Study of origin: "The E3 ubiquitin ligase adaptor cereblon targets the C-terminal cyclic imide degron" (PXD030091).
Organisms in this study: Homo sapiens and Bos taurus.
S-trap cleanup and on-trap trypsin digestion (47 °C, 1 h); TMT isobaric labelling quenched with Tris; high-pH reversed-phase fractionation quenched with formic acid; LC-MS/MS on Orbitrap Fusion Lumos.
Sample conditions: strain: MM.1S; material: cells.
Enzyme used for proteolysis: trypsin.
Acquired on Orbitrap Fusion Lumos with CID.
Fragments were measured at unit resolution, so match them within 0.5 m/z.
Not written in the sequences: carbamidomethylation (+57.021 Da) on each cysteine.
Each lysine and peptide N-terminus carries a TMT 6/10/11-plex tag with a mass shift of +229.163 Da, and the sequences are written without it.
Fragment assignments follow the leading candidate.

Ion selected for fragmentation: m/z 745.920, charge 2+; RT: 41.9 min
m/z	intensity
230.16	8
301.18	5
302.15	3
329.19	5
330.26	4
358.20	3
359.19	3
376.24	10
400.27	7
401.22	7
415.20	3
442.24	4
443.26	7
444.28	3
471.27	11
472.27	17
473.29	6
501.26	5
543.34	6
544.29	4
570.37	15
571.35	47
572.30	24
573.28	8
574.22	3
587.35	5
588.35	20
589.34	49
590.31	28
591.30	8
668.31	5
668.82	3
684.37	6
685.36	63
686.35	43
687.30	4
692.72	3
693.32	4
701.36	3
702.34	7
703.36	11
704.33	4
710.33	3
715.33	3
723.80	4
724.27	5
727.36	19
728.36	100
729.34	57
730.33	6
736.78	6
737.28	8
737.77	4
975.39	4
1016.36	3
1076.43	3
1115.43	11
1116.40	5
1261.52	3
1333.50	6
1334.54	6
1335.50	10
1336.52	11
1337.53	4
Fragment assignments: 358.20 = y1-H2O | 376.24 = y1 | 415.20 = b2 | 571.35 = y3-H2O | 573.28 = b4 | 574.22 = b4 M+1 | 589.34 = y3 | 703.36 = y5 | 704.33 = y5 M+1 | 1016.36 = b9 | 1115.43 = b10 | 1116.40 = b10 M+1
Putative peptide: GQTGTNGGNVK
Assignment confidence: 0.95
Chemical formula: C56[13C]8H109N17[15N]2O21
Monoisotopic mass: 1489.8254 Da
Intensity explained: 21%
Bonds covered: 6 of 10
Species: Homo sapiens
Measured neutral mass: 1489.825 Da
Order taken from the database: G1-Q2, T3-G4, T5-N6